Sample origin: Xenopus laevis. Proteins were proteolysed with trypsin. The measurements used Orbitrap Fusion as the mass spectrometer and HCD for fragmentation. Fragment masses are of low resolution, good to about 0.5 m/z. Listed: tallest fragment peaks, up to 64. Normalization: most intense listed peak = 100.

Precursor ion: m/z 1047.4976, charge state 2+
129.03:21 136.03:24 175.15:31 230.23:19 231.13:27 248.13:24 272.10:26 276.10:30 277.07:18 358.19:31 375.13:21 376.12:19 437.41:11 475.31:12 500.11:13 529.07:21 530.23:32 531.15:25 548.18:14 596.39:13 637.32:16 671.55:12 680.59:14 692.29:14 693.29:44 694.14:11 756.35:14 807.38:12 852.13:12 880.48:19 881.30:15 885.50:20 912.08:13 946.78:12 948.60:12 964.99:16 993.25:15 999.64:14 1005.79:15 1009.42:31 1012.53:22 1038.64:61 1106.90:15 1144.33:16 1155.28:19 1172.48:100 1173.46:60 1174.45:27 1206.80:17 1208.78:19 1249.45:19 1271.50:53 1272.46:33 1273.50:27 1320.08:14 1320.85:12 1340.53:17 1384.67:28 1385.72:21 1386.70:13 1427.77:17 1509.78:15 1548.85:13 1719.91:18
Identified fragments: imm Y at 136.03, y(1) at 175.15, a(2) at 248.13, y(2)-H2O at 272.10, b(2) at 276.10, b(3)-NH3 at 358.19, b(3) at 375.13, b(5)-NH3 at 530.23, y(5) at 637.32, b(6)-H2O at 692.29, b(6)-NH3 or y(11)²⁺ at 693.29, y(7) at 880.48, y(8) at 1009.42, prec-H2O²⁺ at 1038.64, y(9) at 1172.48, y(9) M+1 at 1173.46, y(10) at 1271.50, y(10) M+1 at 1272.46, y(11) at 1384.67, y(11) M+1 at 1385.72
Matches:
1. QFVGDYLVYENEVTFDR	99%
Modified residues: none
Molecular formula: C96H136N22O31
Monoisotopic mass: 2092.9742 Da
Precursor mass error: +3.1 ppm
Matched intensity: 49%
Backbone bonds with an ion: 9 of 16
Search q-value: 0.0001